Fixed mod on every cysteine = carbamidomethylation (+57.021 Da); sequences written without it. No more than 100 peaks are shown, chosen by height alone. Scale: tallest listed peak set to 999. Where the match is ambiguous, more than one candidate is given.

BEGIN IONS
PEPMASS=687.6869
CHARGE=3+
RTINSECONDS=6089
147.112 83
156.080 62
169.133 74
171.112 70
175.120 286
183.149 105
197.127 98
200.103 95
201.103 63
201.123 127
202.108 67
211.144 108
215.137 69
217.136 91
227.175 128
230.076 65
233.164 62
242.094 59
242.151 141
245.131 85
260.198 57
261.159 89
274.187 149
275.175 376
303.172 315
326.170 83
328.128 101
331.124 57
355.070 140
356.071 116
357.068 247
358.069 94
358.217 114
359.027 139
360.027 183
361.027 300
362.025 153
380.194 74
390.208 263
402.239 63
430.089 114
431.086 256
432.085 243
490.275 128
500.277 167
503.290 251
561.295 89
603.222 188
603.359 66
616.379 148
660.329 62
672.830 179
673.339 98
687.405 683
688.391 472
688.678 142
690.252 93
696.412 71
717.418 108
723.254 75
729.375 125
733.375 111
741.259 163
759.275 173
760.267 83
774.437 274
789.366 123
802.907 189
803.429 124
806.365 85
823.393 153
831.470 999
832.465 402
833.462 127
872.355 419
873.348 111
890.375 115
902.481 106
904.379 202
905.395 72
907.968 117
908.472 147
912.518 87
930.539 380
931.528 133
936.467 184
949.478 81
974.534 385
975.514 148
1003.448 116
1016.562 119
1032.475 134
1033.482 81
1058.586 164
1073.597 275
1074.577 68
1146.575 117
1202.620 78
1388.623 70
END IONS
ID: [Acetyl]-WDCVSSILQVGGTIIGSAR
Confidence: 80%
Neutral mass: 2060.039 Da
Fragment ions:
- 175.12: y1
- 201.10: a1
- 390.21: y4
- 503.29: y5
- 603.22: b4
- 616.38: y6
- 690.25: b5
- 717.42: y7
- 759.28: b6-H2O
- 774.44: y8
- 831.47: y9
- 872.36: b7-H2O
- 890.38: b7
- 907.97: y18-H2O²⁺
- 908.47: y18-NH3²⁺
- 912.52: y10-H2O
- 930.54: y10
- 1003.45: b8
- 1058.59: y11

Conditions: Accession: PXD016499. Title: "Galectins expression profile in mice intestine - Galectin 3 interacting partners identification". Sample species: Mus musculus. Recorded for this sample: strain: C57BL/6; material: jejunum enterocytes. Proteolytic enzyme: trypsin. The data were collected using HCD fragmentation.